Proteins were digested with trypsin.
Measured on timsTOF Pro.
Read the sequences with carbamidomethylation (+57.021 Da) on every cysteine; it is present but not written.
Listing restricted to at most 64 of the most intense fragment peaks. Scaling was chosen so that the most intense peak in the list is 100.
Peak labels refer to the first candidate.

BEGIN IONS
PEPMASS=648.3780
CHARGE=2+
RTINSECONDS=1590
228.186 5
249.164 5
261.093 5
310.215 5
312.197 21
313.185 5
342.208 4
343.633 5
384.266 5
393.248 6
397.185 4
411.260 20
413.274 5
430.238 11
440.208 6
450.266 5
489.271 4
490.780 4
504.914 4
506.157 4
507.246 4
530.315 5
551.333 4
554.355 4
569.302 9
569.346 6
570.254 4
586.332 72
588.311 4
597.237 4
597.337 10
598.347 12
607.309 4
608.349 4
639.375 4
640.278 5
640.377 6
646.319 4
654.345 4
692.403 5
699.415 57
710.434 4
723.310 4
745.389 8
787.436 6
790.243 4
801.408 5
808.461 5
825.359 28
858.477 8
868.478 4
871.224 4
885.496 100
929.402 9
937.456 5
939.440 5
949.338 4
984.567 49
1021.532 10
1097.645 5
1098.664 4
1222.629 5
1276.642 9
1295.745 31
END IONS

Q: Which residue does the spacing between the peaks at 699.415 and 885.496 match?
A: The difference is 186.081, which corresponds to tryptophan (W), residue mass 186.079.

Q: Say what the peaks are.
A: 430.238: y4+, 586.332: y6+ +GV, 699.415: y7+ +I, 885.496: y8+ +W, 984.567: y9+ +V, 1097.645: y10+ +I, 312.197: b3+ +TPI, 411.260: b4+ +V, 597.337: b5+ +W, 710.434: b6+ +I, 569.302: y6-NH3+, 868.478: y8-NH3+, 393.248: b4-H2O+, 692.403: b6-H2O+, 569.346: a5+, 639.375: p-H2O++, 1295.745: p+, 310.215: int(PIV)

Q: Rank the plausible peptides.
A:
  TPIVWIGVGPTR 0.99

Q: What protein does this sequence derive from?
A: Adenylosuccinate synthetase (ADSS, Q4YU52), residues 419 to 430.

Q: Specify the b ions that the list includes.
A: b3, b4, b5 and b6.

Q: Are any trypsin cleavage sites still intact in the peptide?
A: No, none.